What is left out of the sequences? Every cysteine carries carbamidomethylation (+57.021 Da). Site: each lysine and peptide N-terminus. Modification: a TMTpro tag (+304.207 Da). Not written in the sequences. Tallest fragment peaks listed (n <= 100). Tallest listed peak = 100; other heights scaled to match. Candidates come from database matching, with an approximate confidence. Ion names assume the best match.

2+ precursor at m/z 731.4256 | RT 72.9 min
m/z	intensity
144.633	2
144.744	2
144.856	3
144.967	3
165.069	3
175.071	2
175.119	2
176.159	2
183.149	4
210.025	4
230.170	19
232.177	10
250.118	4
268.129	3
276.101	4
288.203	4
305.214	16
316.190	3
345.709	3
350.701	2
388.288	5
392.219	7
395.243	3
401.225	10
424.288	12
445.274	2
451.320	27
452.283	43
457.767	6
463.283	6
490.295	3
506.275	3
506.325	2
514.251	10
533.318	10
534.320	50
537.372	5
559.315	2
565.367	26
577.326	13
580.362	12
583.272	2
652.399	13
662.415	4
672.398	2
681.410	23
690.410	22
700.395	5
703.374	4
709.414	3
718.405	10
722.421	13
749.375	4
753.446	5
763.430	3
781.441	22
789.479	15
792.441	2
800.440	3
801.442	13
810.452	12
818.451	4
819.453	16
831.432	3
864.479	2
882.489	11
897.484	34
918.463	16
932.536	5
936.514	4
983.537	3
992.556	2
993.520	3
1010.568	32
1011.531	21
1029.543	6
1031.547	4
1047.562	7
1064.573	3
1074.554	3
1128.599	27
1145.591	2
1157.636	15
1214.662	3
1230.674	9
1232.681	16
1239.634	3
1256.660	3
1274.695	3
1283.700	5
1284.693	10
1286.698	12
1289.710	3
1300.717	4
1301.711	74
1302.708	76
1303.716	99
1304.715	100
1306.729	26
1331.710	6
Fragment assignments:
* 451.320 = y1 +K
* 580.362 = y2 +E
* 681.410 = y3 +T
* 810.452 = y4 +E
* 897.484 = y5 +S
* 1010.568 = y6 +L
* 452.283 = b1 +F
* 565.367 = b2 +L
* 652.399 = b3 +S
* 781.441 = b4 +E
* 882.489 = b5 +T
* 1011.531 = b6 +E
* 792.441 = y4-H2O
* 992.556 = y6-H2O
* 763.430 = b4-H2O
* 864.479 = b5-H2O
* 993.520 = b6-H2O
* 424.288 = a1
* 537.372 = a2
* 753.446 = a4
* 983.537 = a6
* 722.421 = p-H2O++
* 305.214 = tag ion
Possible sequences: {"FLSETEK": "99%"}
Modifications: only the fixed ones
Precursor error: -0.4 ppm
Share of listed intensity explained: 28%
Protein's organism: Homo sapiens
Measured neutral mass: 1460.837 Da

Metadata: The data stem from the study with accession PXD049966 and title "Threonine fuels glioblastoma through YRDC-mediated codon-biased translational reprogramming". The sample is from Homo sapiens. Recorded for this sample: strain: GSC456; material: glioblastoma stem cells; health: glioblastoma; fraction: 04. Cleavage enzyme: trypsin. These are HCD spectra acquired on Orbitrap Fusion Lumos.